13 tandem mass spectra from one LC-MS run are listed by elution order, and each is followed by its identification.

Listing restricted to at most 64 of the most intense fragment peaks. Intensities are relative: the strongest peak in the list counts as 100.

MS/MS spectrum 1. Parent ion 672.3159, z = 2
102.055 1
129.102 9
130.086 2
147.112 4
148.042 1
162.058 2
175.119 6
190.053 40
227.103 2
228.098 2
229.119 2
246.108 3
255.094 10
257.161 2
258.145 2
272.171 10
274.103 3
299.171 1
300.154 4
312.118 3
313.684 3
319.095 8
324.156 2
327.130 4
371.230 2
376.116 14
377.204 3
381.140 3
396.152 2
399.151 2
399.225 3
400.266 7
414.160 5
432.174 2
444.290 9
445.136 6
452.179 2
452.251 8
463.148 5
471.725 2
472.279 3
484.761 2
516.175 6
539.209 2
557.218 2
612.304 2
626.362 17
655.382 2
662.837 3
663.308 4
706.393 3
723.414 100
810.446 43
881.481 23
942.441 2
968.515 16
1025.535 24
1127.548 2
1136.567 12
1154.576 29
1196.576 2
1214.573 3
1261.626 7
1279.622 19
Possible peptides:
  [+42.0106]-M[+15.9949]EGSASPPEKPR	99%
PTMs: acetylation on the N-terminus and oxidation on M1 | Formula: C55H90N16O21S | Intensity explained: 77% | Measured neutral mass: 1342.617 Da
Fragment annotation:
102.055 1 immonium E
129.102 9 ?
130.086 2 ?
147.112 4 ?
148.042 1 ?
162.058 2 a1
175.119 6 y1
190.053 40 b1
227.103 2 int. PE
228.098 2 int. SAS-H2O
229.119 2 ?
246.108 3 int. SAS
255.094 10 ?
257.161 2 ?
258.145 2 int. EK
272.171 10 y2
274.103 3 int. EGS
299.171 1 ?
300.154 4 ?
312.118 3 b3-CH4SO
313.684 3 ?
319.095 8 b2
324.156 2 int. PPE
327.130 4 ?
371.230 2 ?
376.116 14 b3
377.204 3 ?
381.140 3 ?
396.152 2 ?
399.151 2 b4-CH4SO
399.225 3 ?
400.266 7 y3
414.160 5 ?
432.174 2 ?
444.290 9 ?
445.136 6 b4-H2O
452.179 2 ?
452.251 8 int. PPEK
463.148 5 b4
471.725 2 ?
472.279 3 ?
484.761 2 y9²⁺
516.175 6 b5-H2O
539.209 2 ?
557.218 2 b6-CH4SO
612.304 2 ?
626.362 17 y5
655.382 2 ?
662.837 3 ?
663.308 4 parent-H2O²⁺
706.393 3 y6-NH3
723.414 100 y6
810.446 43 y7
881.481 23 y8
942.441 2 ?
968.515 16 y9
1025.535 24 y10
1127.548 2 ?
1136.567 12 y11-H2O
1154.576 29 y11
1196.576 2 ?
1214.573 3 ?
1261.626 7 ?
1279.622 19 ?

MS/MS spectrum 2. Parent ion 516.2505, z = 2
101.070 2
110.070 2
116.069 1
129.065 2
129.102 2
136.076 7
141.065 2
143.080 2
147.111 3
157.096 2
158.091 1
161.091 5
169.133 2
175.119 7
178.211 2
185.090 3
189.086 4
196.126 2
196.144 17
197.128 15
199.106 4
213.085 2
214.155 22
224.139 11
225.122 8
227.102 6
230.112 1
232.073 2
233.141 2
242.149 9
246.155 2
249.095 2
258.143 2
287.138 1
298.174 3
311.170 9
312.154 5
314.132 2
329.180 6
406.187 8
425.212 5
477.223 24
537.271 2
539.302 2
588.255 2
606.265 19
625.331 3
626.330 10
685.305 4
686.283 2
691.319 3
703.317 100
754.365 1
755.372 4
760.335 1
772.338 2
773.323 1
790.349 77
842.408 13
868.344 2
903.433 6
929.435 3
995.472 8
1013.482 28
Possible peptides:
  QLSPEAC[+57.0215]AR	99%
PTMs: carbamidomethylation on C7 | Formula: C41H70N14O15S | Intensity explained: 68% | Measured neutral mass: 1030.486 Da
Fragment annotation:
101.070 2 a1
110.070 2 ?
116.069 1 ?
129.065 2 ?
129.102 2 ?
136.076 7 ?
141.065 2 ?
143.080 2 ?
147.111 3 ?
157.096 2 int. SP-CO
158.091 1 y1-NH3
161.091 5 ?
169.133 2 ?
175.119 7 y1
178.211 2 ?
185.090 3 int. SP
189.086 4 ?
196.126 2 ?
196.144 17 ?
197.128 15 ?
199.106 4 int. PE-CO
213.085 2 ?
214.155 22 a2
224.139 11 b2-H2O
225.122 8 b2-NH3
227.102 6 int. PE
230.112 1 ?
232.073 2 int. AC[+57.0215]
233.141 2 ?
242.149 9 b2
246.155 2 y2
249.095 2 ?
258.143 2 ?
287.138 1 ?
298.174 3 int. LSP
311.170 9 b3-H2O
312.154 5 b3-NH3
314.132 2 int. SPE
329.180 6 b3
406.187 8 y3
425.212 5 ?
477.223 24 y4
537.271 2 b5-H2O
539.302 2 ?
588.255 2 y5-H2O
606.265 19 y5
625.331 3 ?
626.330 10 ?
685.305 4 y6-H2O
686.283 2 ?
691.319 3 ?
703.317 100 y6
754.365 1 ?
755.372 4 ?
760.335 1 ?
772.338 2 y7-H2O
773.323 1 y7-NH3
790.349 77 y7
842.408 13 ?
868.344 2 ?
903.433 6 y8
929.435 3 ?
995.472 8 ?
1013.482 28 ?

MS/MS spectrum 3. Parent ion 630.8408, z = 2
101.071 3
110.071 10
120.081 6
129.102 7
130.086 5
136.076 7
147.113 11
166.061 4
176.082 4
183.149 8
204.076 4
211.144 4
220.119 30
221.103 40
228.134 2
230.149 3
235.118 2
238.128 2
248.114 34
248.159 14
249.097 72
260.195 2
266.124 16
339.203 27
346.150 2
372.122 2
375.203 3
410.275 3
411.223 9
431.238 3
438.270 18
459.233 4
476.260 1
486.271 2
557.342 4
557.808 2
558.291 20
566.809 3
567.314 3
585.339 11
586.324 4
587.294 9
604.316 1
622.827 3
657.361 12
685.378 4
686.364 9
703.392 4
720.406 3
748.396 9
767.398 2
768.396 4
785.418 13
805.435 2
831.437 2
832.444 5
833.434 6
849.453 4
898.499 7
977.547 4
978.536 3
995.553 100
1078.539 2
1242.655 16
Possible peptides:
  QHPIQVFYTK	99%
PTMs: none | Formula: C60H89N15O15 | Intensity explained: 79% | Measured neutral mass: 1259.667 Da
Fragment annotation:
101.071 3 a1
110.071 10 immonium H
120.081 6 immonium F
129.102 7 y1-H2O
130.086 5 y1-NH3
136.076 7 immonium Y
147.113 11 y1
166.061 4 ?
176.082 4 ?
183.149 8 int. PI-CO
204.076 4 ?
211.144 4 int. PI
220.119 30 ?
221.103 40 ?
228.134 2 int. QV
230.149 3 y2-H2O
235.118 2 int. HP
238.128 2 a2
248.114 34 b2-H2O
248.159 14 y2
249.097 72 b2-NH3
260.195 2 ?
266.124 16 b2
339.203 27 int. PIQ
346.150 2 b3-NH3
372.122 2 ?
375.203 3 int. QVF
410.275 3 ?
411.223 9 y3
431.238 3 ?
438.270 18 int. PIQV
459.233 4 b4-NH3
476.260 1 b4
486.271 2 ?
557.342 4 ?
557.808 2 y9-H2O²⁺
558.291 20 y4
566.809 3 y9²⁺
567.314 3 y9²⁺ isotope
585.339 11 int. PIQVF
586.324 4 ?
587.294 9 b5-NH3
604.316 1 b5
622.827 3 ?
657.361 12 y5
685.378 4 b6-H2O
686.364 9 b6-NH3
703.392 4 b6
720.406 3 ?
748.396 9 int. PIQVFY
767.398 2 ?
768.396 4 y6-NH3
785.418 13 y6
805.435 2 ?
831.437 2 ?
832.444 5 b7-H2O
833.434 6 b7-NH3
849.453 4 ?
898.499 7 y7
977.547 4 y8-H2O
978.536 3 y8-NH3
995.553 100 y8
1078.539 2 ?
1242.655 16 ?

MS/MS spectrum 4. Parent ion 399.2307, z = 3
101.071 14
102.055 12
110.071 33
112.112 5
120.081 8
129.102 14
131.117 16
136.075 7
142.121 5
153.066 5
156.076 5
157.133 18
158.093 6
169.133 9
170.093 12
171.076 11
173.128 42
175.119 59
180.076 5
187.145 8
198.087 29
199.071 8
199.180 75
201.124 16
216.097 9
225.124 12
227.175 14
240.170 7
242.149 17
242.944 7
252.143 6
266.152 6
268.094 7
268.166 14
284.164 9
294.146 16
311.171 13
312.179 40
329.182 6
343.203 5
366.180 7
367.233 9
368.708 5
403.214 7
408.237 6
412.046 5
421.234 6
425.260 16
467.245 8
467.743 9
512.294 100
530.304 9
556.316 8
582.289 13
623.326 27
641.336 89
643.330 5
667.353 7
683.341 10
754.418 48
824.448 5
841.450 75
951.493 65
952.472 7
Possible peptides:
  LLQSLESLHR	99%
PTMs: none | Formula: C52H90N16O16 | Intensity explained: 71% | Measured neutral mass: 1194.670 Da
Fragment annotation:
101.071 14 immonium Q
102.055 12 immonium E
110.071 33 immonium H
112.112 5 ?
120.081 8 ?
129.102 14 ?
131.117 16 ?
136.075 7 ?
142.121 5 ?
153.066 5 ?
156.076 5 ?
157.133 18 ?
158.093 6 y1-NH3
169.133 9 ?
170.093 12 ?
171.076 11 ?
173.128 42 int. SL-CO
175.119 59 y1
180.076 5 ?
187.145 8 ?
198.087 29 int. QS-H2O
199.071 8 ?
199.180 75 a2
201.124 16 int. SL
216.097 9 int. QS
225.124 12 ?
227.175 14 b2
240.170 7 ?
242.149 17 int. LQ
242.944 7 ?
252.143 6 ?
266.152 6 ?
268.094 7 ?
268.166 14 ?
284.164 9 ?
294.146 16 ?
311.171 13 int. LQS-H2O
312.179 40 y2
329.182 6 int. LQS
343.203 5 ?
366.180 7 ?
367.233 9 ?
368.708 5 y6-H2O²⁺
403.214 7 ?
408.237 6 y3-NH3
412.046 5 ?
421.234 6 y7²⁺
425.260 16 y3
467.245 8 ?
467.743 9 ?
512.294 100 y4
530.304 9 ?
556.316 8 ?
582.289 13 ?
623.326 27 y5-H2O
641.336 89 y5
643.330 5 ?
667.353 7 ?
683.341 10 ?
754.418 48 y6
824.448 5 ?
841.450 75 y7
951.493 65 y8-H2O
952.472 7 ?

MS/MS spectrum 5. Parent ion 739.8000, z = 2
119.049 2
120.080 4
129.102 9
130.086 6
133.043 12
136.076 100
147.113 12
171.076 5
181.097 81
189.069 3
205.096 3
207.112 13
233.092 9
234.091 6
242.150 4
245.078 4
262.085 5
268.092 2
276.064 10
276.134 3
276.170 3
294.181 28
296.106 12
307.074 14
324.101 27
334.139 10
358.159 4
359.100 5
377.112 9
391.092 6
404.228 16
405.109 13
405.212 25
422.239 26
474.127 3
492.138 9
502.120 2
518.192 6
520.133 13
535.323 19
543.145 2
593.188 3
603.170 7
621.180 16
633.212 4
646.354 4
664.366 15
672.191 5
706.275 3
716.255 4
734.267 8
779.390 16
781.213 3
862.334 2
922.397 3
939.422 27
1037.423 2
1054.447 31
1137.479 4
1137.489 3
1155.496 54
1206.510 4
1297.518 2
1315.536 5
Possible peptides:
  YC[+57.0215]TDC[+57.0215]DEIQFK	99%
PTMs: carbamidomethylation on C2 and carbamidomethylation on C5 | Formula: C62H91N15O23S2 | Intensity explained: 73% | Measured neutral mass: 1477.585 Da
Fragment annotation:
119.049 2 ?
120.080 4 immonium F
129.102 9 y1-H2O
130.086 6 y1-NH3
133.043 12 immonium C(cam)
136.076 100 immonium Y
147.113 12 y1
171.076 5 ?
181.097 81 ?
189.069 3 ?
205.096 3 ?
207.112 13 ?
233.092 9 ?
234.091 6 int. C[+57.0215]T-CO
242.150 4 int. IQ
245.078 4 int. DE
262.085 5 int. C[+57.0215]T
268.092 2 ?
276.064 10 int. DC[+57.0215]
276.134 3 int. QF
276.170 3 y2-H2O
294.181 28 y2
296.106 12 a2
307.074 14 ?
324.101 27 b2
334.139 10 ?
358.159 4 int. DEI
359.100 5 int. C[+57.0215]TD-H2O
377.112 9 int. C[+57.0215]TD
391.092 6 int. DC[+57.0215]D
404.228 16 y3-H2O
405.109 13 int. C[+57.0215]DE
405.212 25 y3-NH3
422.239 26 y3
474.127 3 ?
492.138 9 int. TDC[+57.0215]D
502.120 2 ?
518.192 6 int. C[+57.0215]DEI
520.133 13 int. DC[+57.0215]DE
535.323 19 y4
543.145 2 ?
593.188 3 ?
603.170 7 ?
621.180 16 ?
633.212 4 ?
646.354 4 y5-H2O
664.366 15 y5
672.191 5 ?
706.275 3 ?
716.255 4 ?
734.267 8 ?
779.390 16 y6
781.213 3 ?
862.334 2 ?
922.397 3 y7-NH3
939.422 27 y7
1037.423 2 y8-NH3
1054.447 31 y8
1137.479 4 ?
1137.489 3 y9-H2O
1155.496 54 y9
1206.510 4 ?
1297.518 2 y10-H2O
1315.536 5 y10

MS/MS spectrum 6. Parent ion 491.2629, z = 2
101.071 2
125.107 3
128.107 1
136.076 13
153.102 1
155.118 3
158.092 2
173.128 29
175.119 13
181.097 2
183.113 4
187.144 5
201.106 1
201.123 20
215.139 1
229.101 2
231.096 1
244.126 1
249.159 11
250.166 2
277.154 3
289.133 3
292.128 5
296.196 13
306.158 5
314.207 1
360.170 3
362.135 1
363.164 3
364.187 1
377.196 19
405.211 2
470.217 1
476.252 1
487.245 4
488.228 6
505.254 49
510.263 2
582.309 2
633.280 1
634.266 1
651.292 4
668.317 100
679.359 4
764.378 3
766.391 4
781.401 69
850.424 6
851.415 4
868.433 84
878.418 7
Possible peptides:
  LSLYQAMR	99%
PTMs: none | Formula: C43H72N12O12S | Intensity explained: 91% | Measured neutral mass: 980.511 Da
Fragment annotation:
101.071 2 immonium Q
125.107 3 ?
128.107 1 ?
136.076 13 immonium Y
153.102 1 ?
155.118 3 ?
158.092 2 y1-NH3
173.128 29 a2
175.119 13 y1
181.097 2 ?
183.113 4 b2-H2O
187.144 5 ?
201.106 1 ?
201.123 20 b2
215.139 1 ?
229.101 2 ?
231.096 1 ?
244.126 1 ?
249.159 11 int. LY-CO
250.166 2 ?
277.154 3 int. LY
289.133 3 y2-NH3
292.128 5 int. YQ
296.196 13 b3-H2O
306.158 5 y2
314.207 1 b3
360.170 3 y3-NH3
362.135 1 ?
363.164 3 int. YQA
364.187 1 int. SLY
377.196 19 y3
405.211 2 int. LYQ
470.217 1 ?
476.252 1 int. LYQA
487.245 4 y4-H2O
488.228 6 y4-NH3
505.254 49 y4
510.263 2 ?
582.309 2 ?
633.280 1 ?
634.266 1 ?
651.292 4 y5-NH3
668.317 100 y5
679.359 4 ?
764.378 3 y6-NH3
766.391 4 ?
781.401 69 y6
850.424 6 y7-H2O
851.415 4 y7-NH3
868.433 84 y7
878.418 7 ?

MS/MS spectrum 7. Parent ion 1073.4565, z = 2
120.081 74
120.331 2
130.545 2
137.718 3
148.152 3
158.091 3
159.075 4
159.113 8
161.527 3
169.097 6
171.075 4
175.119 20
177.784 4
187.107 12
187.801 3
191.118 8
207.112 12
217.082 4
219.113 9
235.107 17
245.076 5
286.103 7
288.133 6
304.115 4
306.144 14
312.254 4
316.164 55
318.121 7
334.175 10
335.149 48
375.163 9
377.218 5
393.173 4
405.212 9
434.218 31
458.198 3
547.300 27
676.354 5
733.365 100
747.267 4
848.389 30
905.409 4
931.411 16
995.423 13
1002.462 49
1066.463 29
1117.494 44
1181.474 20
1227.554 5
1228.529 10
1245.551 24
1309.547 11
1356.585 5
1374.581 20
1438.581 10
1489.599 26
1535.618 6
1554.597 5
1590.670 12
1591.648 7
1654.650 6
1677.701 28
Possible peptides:
  VSFASTDEQDAM[+15.9949]DGELVC[+57.0215]R	99%
PTMs: oxidation on M12 and carbamidomethylation on C18 | Formula: C86H136N24O36S2 | Intensity explained: 82% | Measured neutral mass: 2144.898 Da
Fragment annotation:
120.081 74 immonium F
120.331 2 ?
130.545 2 ?
137.718 3 ?
148.152 3 ?
158.091 3 y1-NH3
159.075 4 int. AS
159.113 8 a2
161.527 3 ?
169.097 6 b2-H2O
171.075 4 ?
175.119 20 y1
177.784 4 ?
187.107 12 b2
187.801 3 ?
191.118 8 int. FA-CO
207.112 12 int. SF-CO
217.082 4 int. TD
219.113 9 int. FA
235.107 17 int. SF
245.076 5 int. DE
286.103 7 int. STD-H2O
288.133 6 int. SFA-H2O
304.115 4 int. STD
306.144 14 int. SFA
312.254 4 ?
316.164 55 b3-H2O
318.121 7 y2-NH3
334.175 10 b3
335.149 48 y2
375.163 9 ?
377.218 5 a4
393.173 4 int. SFAS
405.212 9 b4
434.218 31 y3
458.198 3 ?
547.300 27 y4
676.354 5 ?
733.365 100 y6
747.267 4 ?
848.389 30 y7
905.409 4 ?
931.411 16 ?
995.423 13 y8
1002.462 49 y9-CH4SO
1066.463 29 y9
1117.494 44 y10-CH4SO
1181.474 20 ?
1227.554 5 ?
1228.529 10 ?
1245.551 24 y11-CH4SO
1309.547 11 y11
1356.585 5 ?
1374.581 20 ?
1438.581 10 y12
1489.599 26 ?
1535.618 6 y13-H2O
1554.597 5 ?
1590.670 12 y14-CH4SO
1591.648 7 ?
1654.650 6 y14
1677.701 28 y15-CH4SO

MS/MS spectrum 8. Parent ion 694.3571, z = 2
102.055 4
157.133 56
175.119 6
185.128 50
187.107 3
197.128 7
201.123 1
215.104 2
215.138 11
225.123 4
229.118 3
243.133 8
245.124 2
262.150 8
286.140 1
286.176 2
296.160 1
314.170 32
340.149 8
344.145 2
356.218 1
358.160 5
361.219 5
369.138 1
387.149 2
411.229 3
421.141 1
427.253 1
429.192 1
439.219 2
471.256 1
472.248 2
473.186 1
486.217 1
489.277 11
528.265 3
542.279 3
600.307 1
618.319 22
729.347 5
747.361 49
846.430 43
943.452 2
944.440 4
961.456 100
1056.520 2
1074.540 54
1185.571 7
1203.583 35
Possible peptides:
  ALEIDVEEQVSR	99%
PTMs: none | Formula: C58H98N16O23 | Intensity explained: 96% | Measured neutral mass: 1386.700 Da
Fragment annotation:
102.055 4 immonium E
157.133 56 a2
175.119 6 y1
185.128 50 b2
187.107 3 int. VS
197.128 7 ?
201.123 1 int. ID-CO
215.104 2 int. DV
215.138 11 int. LE-CO
225.123 4 int. LE-H2O
229.118 3 int. ID
243.133 8 int. LE
245.124 2 y2-NH3
262.150 8 y2
286.140 1 ?
286.176 2 a3
296.160 1 b3-H2O
314.170 32 b3
340.149 8 int. EID-H2O
344.145 2 int. DVE
356.218 1 int. LEI
358.160 5 int. EID
361.219 5 y3
369.138 1 int. EEQ-H2O
387.149 2 int. EEQ
411.229 3 ?
421.141 1 ?
427.253 1 b4
429.192 1 ?
439.219 2 ?
471.256 1 ?
472.248 2 y4-NH3
473.186 1 int. DVEE
486.217 1 int. VEEQ
489.277 11 y4
528.265 3 ?
542.279 3 b5
600.307 1 y5-H2O
618.319 22 y5
729.347 5 y6-H2O
747.361 49 y6
846.430 43 y7
943.452 2 y8-H2O
944.440 4 ?
961.456 100 y8
1056.520 2 y9-H2O
1074.540 54 y9
1185.571 7 y10-H2O
1203.583 35 y10

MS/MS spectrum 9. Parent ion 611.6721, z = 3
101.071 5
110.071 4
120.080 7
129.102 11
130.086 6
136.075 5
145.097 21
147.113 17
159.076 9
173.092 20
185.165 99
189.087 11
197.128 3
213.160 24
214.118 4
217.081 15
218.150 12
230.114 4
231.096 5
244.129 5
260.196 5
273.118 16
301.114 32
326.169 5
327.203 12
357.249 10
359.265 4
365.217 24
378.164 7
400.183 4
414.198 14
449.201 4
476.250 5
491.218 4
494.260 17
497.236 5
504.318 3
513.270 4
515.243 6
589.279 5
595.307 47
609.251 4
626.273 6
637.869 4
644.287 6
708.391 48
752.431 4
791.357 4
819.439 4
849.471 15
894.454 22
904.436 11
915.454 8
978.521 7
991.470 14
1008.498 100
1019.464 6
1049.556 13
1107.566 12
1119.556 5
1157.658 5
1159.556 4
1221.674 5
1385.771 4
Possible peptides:
  SELTQVQGHLVHFPLK	90%
PTMs: none | Formula: C84H133N23O23 | Intensity explained: 13% | Measured neutral mass: 1831.994 Da
Fragment annotation:
101.071 5 immonium Q
110.071 4 immonium H
120.080 7 immonium F
129.102 11 y1-H2O
130.086 6 y1-NH3
136.075 5 ?
145.097 21 ?
147.113 17 y1
159.076 9 ?
173.092 20 ?
185.165 99 ?
189.087 11 a2
197.128 3 ?
213.160 24 ?
214.118 4 ?
217.081 15 b2
218.150 12 ?
230.114 4 ?
231.096 5 ?
244.129 5 ?
260.196 5 y2
273.118 16 ?
301.114 32 ?
326.169 5 ?
327.203 12 ?
357.249 10 y3
359.265 4 ?
365.217 24 ?
378.164 7 ?
400.183 4 ?
414.198 14 ?
449.201 4 ?
476.250 5 ?
491.218 4 ?
494.260 17 ?
497.236 5 ?
504.318 3 y4
513.270 4 ?
515.243 6 ?
589.279 5 ?
595.307 47 ?
609.251 4 ?
626.273 6 ?
637.869 4 y11²⁺
644.287 6 ?
708.391 48 ?
752.431 4 y13²⁺
791.357 4 ?
819.439 4 ?
849.471 15 ?
894.454 22 ?
904.436 11 ?
915.454 8 ?
978.521 7 ?
991.470 14 ?
1008.498 100 ?
1019.464 6 ?
1049.556 13 ?
1107.566 12 ?
1119.556 5 ?
1157.658 5 ?
1159.556 4 ?
1221.674 5 ?
1385.771 4 y12-NH3

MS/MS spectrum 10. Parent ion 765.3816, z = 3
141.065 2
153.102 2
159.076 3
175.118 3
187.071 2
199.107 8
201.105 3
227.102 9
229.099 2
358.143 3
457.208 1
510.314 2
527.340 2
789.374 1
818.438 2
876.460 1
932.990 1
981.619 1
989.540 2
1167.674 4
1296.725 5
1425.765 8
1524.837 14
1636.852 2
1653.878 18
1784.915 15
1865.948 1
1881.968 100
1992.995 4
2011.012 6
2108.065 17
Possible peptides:
  GEPEPMEVEEGELEIVPVRR	99%
PTMs: none | Formula: C98H160N26O35S | Intensity explained: 96% | Measured neutral mass: 2293.123 Da
Fragment annotation:
141.065 2 ?
153.102 2 ?
159.076 3 a2
175.118 3 y1
187.071 2 b2
199.107 8 int. EP-CO
201.105 3 int. PM-CO
227.102 9 int. EP
229.099 2 int. PM
358.143 3 int. EPM
457.208 1 int. PMEV
510.314 2 y4-NH3
527.340 2 y4
789.374 1 ?
818.438 2 y14-H2O²⁺
876.460 1 ?
932.990 1 ?
981.619 1 y8
989.540 2 ?
1167.674 4 y10
1296.725 5 y11
1425.765 8 y12
1524.837 14 y13
1636.852 2 y14-NH3
1653.878 18 y14
1784.915 15 y15
1865.948 1 ?
1881.968 100 y16
1992.995 4 y17-H2O
2011.012 6 y17
2108.065 17 y18

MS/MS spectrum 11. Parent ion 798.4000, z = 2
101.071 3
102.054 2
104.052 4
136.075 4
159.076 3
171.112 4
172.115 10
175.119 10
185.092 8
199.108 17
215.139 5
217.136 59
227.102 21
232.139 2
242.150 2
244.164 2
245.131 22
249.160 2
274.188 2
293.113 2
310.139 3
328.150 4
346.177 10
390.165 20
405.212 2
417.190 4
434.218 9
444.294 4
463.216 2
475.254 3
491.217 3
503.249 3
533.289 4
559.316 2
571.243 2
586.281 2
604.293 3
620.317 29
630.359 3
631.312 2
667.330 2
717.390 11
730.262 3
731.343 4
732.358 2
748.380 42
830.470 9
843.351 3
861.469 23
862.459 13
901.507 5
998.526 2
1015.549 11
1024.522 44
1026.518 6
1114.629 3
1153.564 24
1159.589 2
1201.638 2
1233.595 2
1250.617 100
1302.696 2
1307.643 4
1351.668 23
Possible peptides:
  MITPEYLQSVC[+57.0215]VR	99%
PTMs: carbamidomethylation on C11 | Formula: C69H114N18O21S2 | Intensity explained: 77% | Measured neutral mass: 1594.785 Da
Fragment annotation:
101.071 3 immonium Q
102.054 2 immonium E
104.052 4 immonium M
136.075 4 immonium Y
159.076 3 ?
171.112 4 int. TP-CO
172.115 10 ?
175.119 10 y1
185.092 8 ?
199.108 17 int. TP
215.139 5 int. IT
217.136 59 a2
227.102 21 int. PE
232.139 2 ?
242.150 2 int. LQ
244.164 2 ?
245.131 22 b2
249.160 2 ?
274.188 2 y2
293.113 2 int. EY
310.139 3 int. TPE-H2O
328.150 4 int. TPE
346.177 10 b3
390.165 20 int. PEY
405.212 2 int. YLQ
417.190 4 y3-NH3
434.218 9 y3
444.294 4 ?
463.216 2 ?
475.254 3 ?
491.217 3 ?
503.249 3 int. PEYL
533.289 4 y4
559.316 2 ?
571.243 2 ?
586.281 2 ?
604.293 3 ?
620.317 29 y5
630.359 3 ?
631.312 2 int. PEYLQ
667.330 2 y11-H2O²⁺
717.390 11 ?
730.262 3 ?
731.343 4 y6-NH3
732.358 2 ?
748.380 42 y6
830.470 9 ?
843.351 3 ?
861.469 23 ?
862.459 13 ?
901.507 5 ?
998.526 2 ?
1015.549 11 ?
1024.522 44 y8
1026.518 6 ?
1114.629 3 ?
1153.564 24 y9
1159.589 2 ?
1201.638 2 ?
1233.595 2 y10-NH3
1250.617 100 y10
1302.696 2 ?
1307.643 4 ?
1351.668 23 y11

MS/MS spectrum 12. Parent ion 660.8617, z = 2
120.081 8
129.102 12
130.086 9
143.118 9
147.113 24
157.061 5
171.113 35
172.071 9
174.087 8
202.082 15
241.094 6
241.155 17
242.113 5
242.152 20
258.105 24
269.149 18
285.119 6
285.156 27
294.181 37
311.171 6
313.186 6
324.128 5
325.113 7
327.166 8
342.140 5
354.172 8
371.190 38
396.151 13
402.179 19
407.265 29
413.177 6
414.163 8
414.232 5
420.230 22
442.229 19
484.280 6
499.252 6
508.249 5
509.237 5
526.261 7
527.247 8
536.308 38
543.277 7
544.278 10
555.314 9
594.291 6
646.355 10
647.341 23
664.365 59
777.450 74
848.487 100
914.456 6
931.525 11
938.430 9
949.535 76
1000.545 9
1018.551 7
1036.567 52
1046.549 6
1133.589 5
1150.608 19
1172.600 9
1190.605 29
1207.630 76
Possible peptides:
  ISKQEAQELFK	85%
  anything else	15%
PTMs: none | Formula: C59H97N15O19 | Intensity explained: 35% | Measured neutral mass: 1319.709 Da
Fragment annotation:
120.081 8 immonium F
129.102 12 y1-H2O
130.086 9 y1-NH3
143.118 9 ?
147.113 24 y1
157.061 5 ?
171.113 35 ?
172.071 9 ?
174.087 8 ?
202.082 15 ?
241.094 6 ?
241.155 17 ?
242.113 5 ?
242.152 20 ?
258.105 24 ?
269.149 18 ?
285.119 6 ?
285.156 27 ?
294.181 37 y2
311.171 6 ?
313.186 6 ?
324.128 5 ?
325.113 7 ?
327.166 8 ?
342.140 5 ?
354.172 8 ?
371.190 38 int. QEL
396.151 13 ?
402.179 19 ?
407.265 29 y3
413.177 6 ?
414.163 8 ?
414.232 5 ?
420.230 22 ?
442.229 19 int. AQEL
484.280 6 ?
499.252 6 ?
508.249 5 ?
509.237 5 ?
526.261 7 ?
527.247 8 ?
536.308 38 y4
543.277 7 ?
544.278 10 ?
555.314 9 ?
594.291 6 ?
646.355 10 y5-H2O
647.341 23 y5-NH3
664.365 59 y5
777.450 74 ?
848.487 100 ?
914.456 6 b8
931.525 11 ?
938.430 9 ?
949.535 76 ?
1000.545 9 ?
1018.551 7 ?
1036.567 52 ?
1046.549 6 ?
1133.589 5 ?
1150.608 19 ?
1172.600 9 ?
1190.605 29 y10-NH3
1207.630 76 y10

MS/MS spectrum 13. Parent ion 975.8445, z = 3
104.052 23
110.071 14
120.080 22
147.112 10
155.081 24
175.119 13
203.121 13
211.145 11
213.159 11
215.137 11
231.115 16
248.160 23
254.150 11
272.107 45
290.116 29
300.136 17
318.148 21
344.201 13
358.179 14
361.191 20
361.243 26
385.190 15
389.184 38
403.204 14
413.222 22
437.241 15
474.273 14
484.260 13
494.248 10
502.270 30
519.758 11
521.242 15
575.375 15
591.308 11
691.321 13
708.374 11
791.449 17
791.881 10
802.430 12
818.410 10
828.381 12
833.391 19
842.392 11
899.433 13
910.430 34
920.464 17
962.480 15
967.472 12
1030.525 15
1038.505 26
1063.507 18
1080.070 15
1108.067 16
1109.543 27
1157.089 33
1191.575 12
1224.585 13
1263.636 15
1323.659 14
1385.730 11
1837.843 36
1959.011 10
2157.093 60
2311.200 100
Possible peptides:
  ASMVLLPGPPLESTFHQSLETDTLLTK	90%
PTMs: none | Formula: C131H213N31O42S | Intensity explained: 56% | Measured neutral mass: 2924.512 Da
Fragment annotation:
104.052 23 immonium M
110.071 14 immonium H
120.080 22 immonium F
147.112 10 y1
155.081 24 int. PG
175.119 13 ?
203.121 13 int. MV-CO
211.145 11 int. LP
213.159 11 int. VL
215.137 11 int. TL
231.115 16 int. MV
248.160 23 y2
254.150 11 ?
272.107 45 b3-H2O
290.116 29 b3
300.136 17 int. SMV-H2O
318.148 21 int. SMV
344.201 13 int. MVL
358.179 14 ?
361.191 20 a4
361.243 26 y3
385.190 15 ?
389.184 38 b4
403.204 14 ?
413.222 22 ?
437.241 15 int. PPLE
474.273 14 a5
484.260 13 b5-H2O
494.248 10 ?
502.270 30 b5
519.758 11 ?
521.242 15 ?
575.375 15 y5
591.308 11 int. PGPPLE
691.321 13 ?
708.374 11 ?
791.449 17 y7
791.881 10 ?
802.430 12 ?
818.410 10 ?
828.381 12 ?
833.391 19 ?
842.392 11 ?
899.433 13 ?
910.430 34 ?
920.464 17 ?
962.480 15 ?
967.472 12 ?
1030.525 15 y18²⁺
1038.505 26 ?
1063.507 18 ?
1080.070 15 ?
1108.067 16 ?
1109.543 27 ?
1157.089 33 ?
1191.575 12 ?
1224.585 13 ?
1263.636 15 ?
1323.659 14 ?
1385.730 11 y12
1837.843 36 ?
1959.011 10 ?
2157.093 60 y19
2311.200 100 y21

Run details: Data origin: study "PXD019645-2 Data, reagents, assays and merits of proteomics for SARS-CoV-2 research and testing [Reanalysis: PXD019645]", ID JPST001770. Enzymatic digestion was performed using trypsin. The instrument was Orbitrap Fusion Lumos.